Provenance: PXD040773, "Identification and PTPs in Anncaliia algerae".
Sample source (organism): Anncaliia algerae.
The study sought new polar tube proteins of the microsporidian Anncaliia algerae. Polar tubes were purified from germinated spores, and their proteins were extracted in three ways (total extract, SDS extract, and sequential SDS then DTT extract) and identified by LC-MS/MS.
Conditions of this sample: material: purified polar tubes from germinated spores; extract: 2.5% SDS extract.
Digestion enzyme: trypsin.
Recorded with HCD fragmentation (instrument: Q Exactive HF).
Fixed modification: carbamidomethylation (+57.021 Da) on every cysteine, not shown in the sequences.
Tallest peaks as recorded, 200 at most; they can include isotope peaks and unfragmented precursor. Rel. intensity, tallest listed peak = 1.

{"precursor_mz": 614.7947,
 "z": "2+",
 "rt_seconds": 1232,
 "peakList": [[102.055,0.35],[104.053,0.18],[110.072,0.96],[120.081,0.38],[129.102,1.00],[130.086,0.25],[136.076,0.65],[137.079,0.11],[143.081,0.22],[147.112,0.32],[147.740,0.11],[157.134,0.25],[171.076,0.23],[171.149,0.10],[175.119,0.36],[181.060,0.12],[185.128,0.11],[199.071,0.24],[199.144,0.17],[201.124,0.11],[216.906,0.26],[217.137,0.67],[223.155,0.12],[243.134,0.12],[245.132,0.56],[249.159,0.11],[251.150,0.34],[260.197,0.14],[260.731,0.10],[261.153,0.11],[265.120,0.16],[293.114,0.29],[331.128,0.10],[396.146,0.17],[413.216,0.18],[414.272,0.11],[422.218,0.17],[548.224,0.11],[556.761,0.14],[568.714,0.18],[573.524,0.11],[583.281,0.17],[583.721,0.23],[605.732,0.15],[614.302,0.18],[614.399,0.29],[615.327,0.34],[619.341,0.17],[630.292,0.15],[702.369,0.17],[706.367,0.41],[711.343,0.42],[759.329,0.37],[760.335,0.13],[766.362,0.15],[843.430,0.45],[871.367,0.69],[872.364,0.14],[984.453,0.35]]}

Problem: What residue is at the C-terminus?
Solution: It is arginine (R).

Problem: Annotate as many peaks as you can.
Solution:
175.119 y1
583.281 y5
711.343 y7
871.367 y8
984.453 y9
245.132 b2
217.137 a2
104.053 immonium M
136.076 immonium Y
137.079 immonium Y 13C
872.364 y8 13C

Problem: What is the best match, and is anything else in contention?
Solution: MLICGASAYSR
Certainty: confident

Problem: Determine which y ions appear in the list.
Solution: y1, y5, y7, y8 and y9.

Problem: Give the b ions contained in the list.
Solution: b2.